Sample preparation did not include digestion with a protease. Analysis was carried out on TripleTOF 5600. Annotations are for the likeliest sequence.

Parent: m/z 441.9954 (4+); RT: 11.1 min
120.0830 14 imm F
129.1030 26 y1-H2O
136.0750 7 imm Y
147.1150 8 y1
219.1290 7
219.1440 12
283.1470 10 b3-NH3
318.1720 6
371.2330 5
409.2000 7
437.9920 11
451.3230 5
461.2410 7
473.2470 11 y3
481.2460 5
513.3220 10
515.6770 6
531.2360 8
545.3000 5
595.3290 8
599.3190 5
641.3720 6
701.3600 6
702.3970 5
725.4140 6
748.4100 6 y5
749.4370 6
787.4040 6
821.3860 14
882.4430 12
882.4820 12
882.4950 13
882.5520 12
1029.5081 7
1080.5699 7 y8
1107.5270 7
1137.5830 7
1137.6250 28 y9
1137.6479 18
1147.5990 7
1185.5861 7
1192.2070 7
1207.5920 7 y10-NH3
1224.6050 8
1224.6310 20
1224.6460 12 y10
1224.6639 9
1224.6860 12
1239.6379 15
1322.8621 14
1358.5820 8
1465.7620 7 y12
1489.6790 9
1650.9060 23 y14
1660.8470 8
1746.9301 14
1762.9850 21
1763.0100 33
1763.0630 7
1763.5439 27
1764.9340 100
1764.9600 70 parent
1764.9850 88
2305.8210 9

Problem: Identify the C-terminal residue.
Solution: K = lysine.

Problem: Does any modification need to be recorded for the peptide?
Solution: No, nothing to report.

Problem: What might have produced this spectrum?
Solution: NGKQISGFGKKFYYK
Probability: 0.99

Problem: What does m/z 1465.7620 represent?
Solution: The ion at m/z 1465.7620 is y12, corresponding to the last 12 residues (QISGFGKKFYYK), charge 1+.